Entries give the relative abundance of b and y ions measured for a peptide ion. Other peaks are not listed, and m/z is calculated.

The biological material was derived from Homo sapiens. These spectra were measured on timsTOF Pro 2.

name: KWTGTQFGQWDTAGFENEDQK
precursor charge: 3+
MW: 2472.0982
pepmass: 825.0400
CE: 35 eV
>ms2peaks
1. 416.229: 1000 "b3"
2. 453.727: 524 "b8++"
3. 455.201: 661 "y7++"
4. 483.712: 974 "y8++"
5. 517.756: 768 "b9++"
6. 519.230: 738 "y9++"
7. 569.754: 498 "y10++"
8. 574.298: 376 "b5"
9. 610.796: 649 "b10++"
10. 627.268: 505 "y11++"
11. 633.284: 723 "y5"
12. 668.309: 487 "b11++"
13. 702.357: 834 "b6"
14. 718.833: 487 "b12++"
15. 720.307: 661 "y12++"
16. 762.326: 786 "y6"
17. 782.863: 398 "b14++"
18. 812.847: 398 "y14++"
19. 849.425: 373 "b7"
20. 856.397: 664 "b15++"
21. 886.382: 395 "y15++"
22. 906.447: 583 "b8"
23. 909.395: 502 "y7"
24. 920.918: 332 "b16++"
25. 966.416: 871 "y8"
26. 1034.505: 266 "b9"
27. 1037.453: 447 "y9"
28. 1042.461: 37 "b18++"
29. 1138.501: 103 "y10"
30. 1164.004: 299 "b20++"
31. 1220.585: 196 "b10"
32. 1253.528: 273 "y11"
33. 1335.612: 281 "b11"
34. 1507.696: 417 "b13"

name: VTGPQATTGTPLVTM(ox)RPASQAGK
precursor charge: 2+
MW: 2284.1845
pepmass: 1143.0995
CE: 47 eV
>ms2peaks
1. 490.262: 780 "y5"
2. 554.293: 455 "b6"
3. 655.341: 750 "b7"
4. 914.458: 780 "b10"
5. 961.488: 1000 "y9"

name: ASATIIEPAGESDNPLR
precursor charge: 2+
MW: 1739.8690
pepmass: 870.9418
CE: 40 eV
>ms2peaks
1. 331.161: 615 "b4"
2. 385.256: 506 "y3"
3. 444.245: 1000 "b5"
4. 499.299: 460 "y4"
5. 557.329: 816 "b6"
6. 686.372: 536 "b7"
7. 701.358: 694 "y6"
8. 830.400: 665 "y7"
9. 854.462: 552 "b9"
10. 887.422: 205 "y8"
11. 1055.512: 376 "y10"
12. 1184.554: 125 "y11"
13. 1297.638: 636 "y12"
14. 1410.722: 364 "y13"

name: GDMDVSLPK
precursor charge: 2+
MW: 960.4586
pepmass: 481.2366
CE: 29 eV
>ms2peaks
1. 244.166: 384 "y2"
2. 357.250: 32 "y3"
3. 419.123: 536 "b4"
4. 444.282: 1000 "y4"
5. 518.192: 281 "b5"
6. 543.350: 709 "y5"
7. 658.377: 868 "y6"
8. 789.417: 387 "y7"

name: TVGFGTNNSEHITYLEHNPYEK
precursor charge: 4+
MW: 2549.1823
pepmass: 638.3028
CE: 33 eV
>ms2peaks
1. 258.145: 727 "b3"
2. 276.155: 549 "y2"
3. 394.190: 644 "y6++"
4. 405.213: 601 "b4"
5. 439.219: 787 "y3"
6. 515.254: 763 "y8++"
7. 536.271: 621 "y4"
8. 563.282: 522 "b6"
9. 647.309: 636 "y10++"
10. 650.314: 542 "y5"
11. 772.381: 316 "y12++"
12. 787.373: 652 "y6"
13. 836.902: 522 "y13++"
14. 880.418: 945 "y14++"
15. 916.416: 415 "y7"
16. 994.461: 874 "y16++"
17. 1029.500: 478 "y8"
18. 1044.985: 502 "y17++"
19. 1073.495: 1000 "y18++"
20. 1147.030: 328 "y19++"
21. 1293.611: 217 "y10"

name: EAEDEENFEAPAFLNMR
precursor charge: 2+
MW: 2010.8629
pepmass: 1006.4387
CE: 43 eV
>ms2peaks
1. 420.202: 1000 "y3"
2. 533.286: 543 "y4"
3. 574.199: 971 "b5"
4. 680.355: 587 "y5"
5. 703.242: 696 "b6"
6. 817.285: 674 "b7"
7. 848.445: 703 "y7"
8. 1093.396: 942 "b9"
9. 1164.433: 855 "b10"
10. 1438.678: 565 "y12"

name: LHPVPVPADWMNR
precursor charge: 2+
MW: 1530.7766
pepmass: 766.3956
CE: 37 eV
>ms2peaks
1. 251.150: 1000 "b2"
2. 420.202: 503 "y3"
3. 447.271: 892 "b4"
4. 544.324: 189 "b5"
5. 606.282: 385 "y4"
6. 889.398: 598 "y7"
7. 926.509: 374 "b9"
8. 988.467: 290 "y8"
9. 1085.520: 482 "y9"
10. 1184.588: 308 "y10"
11. 1281.641: 367 "y11"

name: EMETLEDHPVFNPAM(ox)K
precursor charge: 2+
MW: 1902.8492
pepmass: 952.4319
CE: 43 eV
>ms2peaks
1. 294.148: 688 "y2"
2. 462.238: 747 "y4"
3. 491.181: 941 "b4"
4. 576.281: 676 "y5"
5. 723.349: 641 "y6"
6. 733.307: 494 "b6"
7. 822.418: 588 "y7"
8. 919.471: 359 "y8"
9. 985.393: 612 "b8"
10. 1056.530: 1000 "y9"
11. 1300.599: 177 "y11"
12. 1328.583: 200 "b11"

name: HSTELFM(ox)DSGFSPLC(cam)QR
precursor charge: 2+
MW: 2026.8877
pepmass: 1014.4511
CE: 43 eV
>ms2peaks
1. 455.188: 935 "b4"
2. 463.208: 667 "y3"
3. 568.273: 679 "b5"
4. 760.377: 1000 "y6"
5. 907.445: 428 "y7"
6. 977.403: 685 "b8"
7. 1166.526: 679 "y10"

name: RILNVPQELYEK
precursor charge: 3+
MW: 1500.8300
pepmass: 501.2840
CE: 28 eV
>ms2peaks
1. 249.163: 83 "b4++"
2. 270.192: 74 "b2"
3. 298.698: 90 "b5++"
4. 347.224: 73 "b6++"
5. 383.277: 173 "b3"
6. 439.219: 112 "y3"
7. 453.732: 227 "y7++"
8. 497.319: 1000 "b4"
9. 503.266: 6 "y8++"
10. 552.303: 87 "y4"
11. 596.388: 509 "b5"
12. 681.345: 326 "y5"
13. 809.404: 99 "y6"
14. 821.499: 90 "b7"
15. 906.457: 270 "y7"
16. 950.542: 100 "b8"
17. 1005.525: 53 "y8"
18. 1063.626: 52 "b9"

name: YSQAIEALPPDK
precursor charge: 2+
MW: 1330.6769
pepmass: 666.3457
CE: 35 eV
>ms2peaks
1. 251.103: 506 "b2"
2. 262.140: 452 "y2"
3. 359.193: 543 "y3"
4. 450.198: 589 "b4"
5. 456.245: 1000 "y4"
6. 569.329: 992 "y5"
7. 640.366: 419 "y6"
8. 769.409: 581 "y7"
9. 876.446: 278 "b8"
10. 882.493: 556 "y8"
11. 953.530: 543 "y9"
12. 973.499: 697 "b9"

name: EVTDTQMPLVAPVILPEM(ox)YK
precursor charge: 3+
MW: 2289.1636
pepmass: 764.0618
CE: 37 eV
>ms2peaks
1. 229.118: 784 "b2"
2. 445.193: 742 "b4"
3. 457.212: 536 "y3"
4. 553.302: 253 "y9++"
5. 586.254: 691 "y4"
6. 674.299: 1000 "b6"
7. 683.307: 938 "y5"
8. 796.391: 433 "y6"
9. 805.340: 680 "b7"
10. 909.475: 469 "y7"
11. 1105.596: 397 "y9"
12. 1114.545: 309 "b10"